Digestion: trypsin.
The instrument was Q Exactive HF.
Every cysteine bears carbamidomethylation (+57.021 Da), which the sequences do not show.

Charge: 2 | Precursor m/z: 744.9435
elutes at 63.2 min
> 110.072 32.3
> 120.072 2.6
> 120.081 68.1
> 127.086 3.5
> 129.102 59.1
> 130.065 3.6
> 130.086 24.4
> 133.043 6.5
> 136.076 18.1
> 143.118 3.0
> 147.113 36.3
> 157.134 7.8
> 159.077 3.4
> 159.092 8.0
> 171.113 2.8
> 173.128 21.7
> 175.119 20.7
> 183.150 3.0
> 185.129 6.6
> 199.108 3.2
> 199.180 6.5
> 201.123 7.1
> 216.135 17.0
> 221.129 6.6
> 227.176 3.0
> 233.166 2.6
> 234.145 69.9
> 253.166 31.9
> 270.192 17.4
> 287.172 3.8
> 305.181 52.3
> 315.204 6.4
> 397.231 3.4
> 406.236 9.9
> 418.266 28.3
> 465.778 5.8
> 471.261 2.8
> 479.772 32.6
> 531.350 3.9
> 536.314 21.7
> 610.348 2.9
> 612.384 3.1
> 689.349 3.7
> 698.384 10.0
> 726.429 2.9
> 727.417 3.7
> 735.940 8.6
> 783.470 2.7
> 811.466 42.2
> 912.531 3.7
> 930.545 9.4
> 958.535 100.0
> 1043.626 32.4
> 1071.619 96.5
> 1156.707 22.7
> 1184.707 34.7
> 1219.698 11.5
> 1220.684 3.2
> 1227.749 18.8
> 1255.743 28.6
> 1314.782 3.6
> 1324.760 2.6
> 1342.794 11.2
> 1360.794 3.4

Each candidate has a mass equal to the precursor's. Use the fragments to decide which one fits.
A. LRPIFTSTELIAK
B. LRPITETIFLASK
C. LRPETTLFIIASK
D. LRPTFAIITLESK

Candidate C.

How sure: firm, 99%
Labelled peaks: 120.08 is immonium F, 129.10 is y1-H2O, 130.09 is y1-NH3, 147.11 is y1, 157.13 is int. IA-CO, 159.08 is int. AS, 185.13 is int. IA, 199.18 is int. II-CO, 216.14 is y2-H2O, 227.18 is int. II, 234.15 is y2, 253.17 is b2-NH3, 270.19 is b2, 287.17 is y3-H2O, 305.18 is y3, 397.23 is b7-H2O++, 406.24 is b7++, 418.27 is y4, 471.26 is b8-NH3++, 479.77 is b8++, 531.35 is y5, 536.31 is b9++, 610.35 is y11++, 689.35 is int. PETTLF, 698.38 is b6, 735.94 is prec-H2O++, 783.47 is a7, 811.47 is b7, 930.55 is a8, 958.54 is b8, 1043.63 is a9, 1071.62 is b9, 1156.71 is a10, 1184.71 is b10, 1219.70 is y11, 1227.75 is a11, 1255.74 is b11, 1324.76 is b12-H2O